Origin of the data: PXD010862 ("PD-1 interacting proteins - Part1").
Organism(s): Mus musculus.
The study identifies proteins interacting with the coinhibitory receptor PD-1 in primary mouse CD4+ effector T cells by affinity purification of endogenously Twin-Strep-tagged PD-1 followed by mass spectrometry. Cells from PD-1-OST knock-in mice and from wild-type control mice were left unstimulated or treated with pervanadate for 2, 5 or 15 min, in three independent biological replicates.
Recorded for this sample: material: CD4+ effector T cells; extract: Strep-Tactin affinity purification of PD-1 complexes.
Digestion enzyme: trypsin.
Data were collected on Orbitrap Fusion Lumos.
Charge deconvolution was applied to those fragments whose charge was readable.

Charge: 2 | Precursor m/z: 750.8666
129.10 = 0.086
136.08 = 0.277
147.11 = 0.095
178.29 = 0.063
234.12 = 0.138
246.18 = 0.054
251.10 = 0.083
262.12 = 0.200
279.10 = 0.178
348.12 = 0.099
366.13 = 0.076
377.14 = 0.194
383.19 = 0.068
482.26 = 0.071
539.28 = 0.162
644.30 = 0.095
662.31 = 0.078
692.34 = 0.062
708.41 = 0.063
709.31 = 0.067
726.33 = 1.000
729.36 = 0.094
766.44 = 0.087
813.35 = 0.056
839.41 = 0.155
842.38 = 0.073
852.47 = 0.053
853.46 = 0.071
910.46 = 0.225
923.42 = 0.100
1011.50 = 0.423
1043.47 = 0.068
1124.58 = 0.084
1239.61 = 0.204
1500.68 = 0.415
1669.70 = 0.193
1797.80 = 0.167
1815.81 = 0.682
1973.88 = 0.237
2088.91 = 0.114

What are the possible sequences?
NFDLTAIPC[Carbamidomethyl]ANHK 99%

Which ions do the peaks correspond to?
129.10 is y1-H2O, 147.11 is y1, 234.12 is a2, 262.12 is b2, 377.14 is b3, 644.30 is b6-H2O, 662.31 is b6, 709.31 is y6-NH3, 726.33 is y6, 839.41 is y7, 910.46 is y8, 1011.50 is y9, 1124.58 is y10, 1239.61 is y11

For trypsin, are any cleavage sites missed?
Missed cleavages: none.

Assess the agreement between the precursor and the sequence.
Calculation gives m/z 750.8668, hence an error of -0.3 ppm.

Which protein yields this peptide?
Acetyl-CoA carboxylase 1 (Acaca, Q5SWU9), residues 1387 to 1399.